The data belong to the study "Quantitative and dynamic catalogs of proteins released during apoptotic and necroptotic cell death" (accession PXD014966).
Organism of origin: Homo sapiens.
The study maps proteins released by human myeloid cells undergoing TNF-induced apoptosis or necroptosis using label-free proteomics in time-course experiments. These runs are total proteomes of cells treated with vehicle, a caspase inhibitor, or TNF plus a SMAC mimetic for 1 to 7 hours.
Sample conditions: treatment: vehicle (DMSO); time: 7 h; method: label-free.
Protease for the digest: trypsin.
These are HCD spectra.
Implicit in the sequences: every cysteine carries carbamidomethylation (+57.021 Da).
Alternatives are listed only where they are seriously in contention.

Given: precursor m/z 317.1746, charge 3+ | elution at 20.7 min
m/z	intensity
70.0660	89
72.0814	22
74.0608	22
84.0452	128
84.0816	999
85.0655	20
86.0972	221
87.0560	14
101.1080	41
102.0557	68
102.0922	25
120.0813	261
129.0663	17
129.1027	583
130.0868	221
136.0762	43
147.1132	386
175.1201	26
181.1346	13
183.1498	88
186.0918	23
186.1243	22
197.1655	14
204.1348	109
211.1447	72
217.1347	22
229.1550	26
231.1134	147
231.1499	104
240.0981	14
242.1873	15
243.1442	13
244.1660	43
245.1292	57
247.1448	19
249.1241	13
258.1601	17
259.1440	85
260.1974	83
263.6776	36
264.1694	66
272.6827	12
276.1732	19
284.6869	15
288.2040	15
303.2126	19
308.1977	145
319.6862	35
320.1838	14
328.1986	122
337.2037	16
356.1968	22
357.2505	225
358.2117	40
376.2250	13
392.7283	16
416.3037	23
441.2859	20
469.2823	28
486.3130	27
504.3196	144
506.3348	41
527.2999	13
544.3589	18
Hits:
#1 EFEQLRK [confident, 99%]
PTMs: none
Precursor error: -1.0 ppm
Matched intensity: 60%
Cleavages seen: 5 of 6
Species: Homo sapiens
Measured neutral mass: 948.502 Da
Fragment assignments:
147.11: y1+
74.06: y1++
303.21: y2+
416.30: y3+
544.36: y4+
272.68: y4++
337.20: y5++
129.10: y1-H2O+
130.09: y1-NH3+
264.17: y4-NH3++
328.20: y5-H2O++
102.06: a1+
249.12: a2+
84.05: imm E-H2O
84.08: imm K-NH3
86.10: imm L/I
101.11: imm K
120.08: imm F